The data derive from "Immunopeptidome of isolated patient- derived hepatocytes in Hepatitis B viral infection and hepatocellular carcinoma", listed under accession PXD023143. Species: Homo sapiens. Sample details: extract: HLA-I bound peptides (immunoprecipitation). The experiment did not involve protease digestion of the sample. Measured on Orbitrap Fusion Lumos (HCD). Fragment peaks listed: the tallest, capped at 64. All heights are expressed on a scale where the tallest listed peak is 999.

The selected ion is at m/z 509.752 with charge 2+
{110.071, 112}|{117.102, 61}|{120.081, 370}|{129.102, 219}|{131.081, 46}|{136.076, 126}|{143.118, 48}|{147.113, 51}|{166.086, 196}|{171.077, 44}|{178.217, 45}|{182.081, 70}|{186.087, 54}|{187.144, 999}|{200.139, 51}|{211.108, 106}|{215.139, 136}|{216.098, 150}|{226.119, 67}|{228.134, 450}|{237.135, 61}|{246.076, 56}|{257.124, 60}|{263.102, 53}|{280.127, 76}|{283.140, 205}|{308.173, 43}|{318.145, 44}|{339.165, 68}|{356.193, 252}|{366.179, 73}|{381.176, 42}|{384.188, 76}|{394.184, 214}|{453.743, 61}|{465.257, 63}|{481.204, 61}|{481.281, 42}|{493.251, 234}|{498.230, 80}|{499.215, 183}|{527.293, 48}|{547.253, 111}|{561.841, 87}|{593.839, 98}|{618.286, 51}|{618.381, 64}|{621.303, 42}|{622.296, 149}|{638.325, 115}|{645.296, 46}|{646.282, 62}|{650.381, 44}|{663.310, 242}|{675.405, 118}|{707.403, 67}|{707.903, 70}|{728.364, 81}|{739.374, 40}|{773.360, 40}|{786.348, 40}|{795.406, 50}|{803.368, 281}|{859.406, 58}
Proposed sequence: VQQPGQTNF - 99%
Cleavages seen: 5 of 8
From protein: Protein PRRC2C (PRRC2C, Q9Y520)
Residues: 2561-2569
Protein's organism: Homo sapiens
Order not fixed by the main ion series: V1-Q2, P4-Q6
Explained peaks: 120.081 imm(F); 166.086 y1; 200.139 a2; 211.108 b2-NH3; 228.134 b2; 263.102 y2-NH3; 280.127 y2; 283.140 int QPG; 339.165 b3-NH3; 356.193 b3; 381.176 y3; 384.188 int PGQT; 498.230 int PGQTN; 621.303 b6-NH3; 638.325 b6; 645.296 y6-H2O; 646.282 y6-NH3; 663.310 y6; 739.374 b7; 773.360 y7-H2O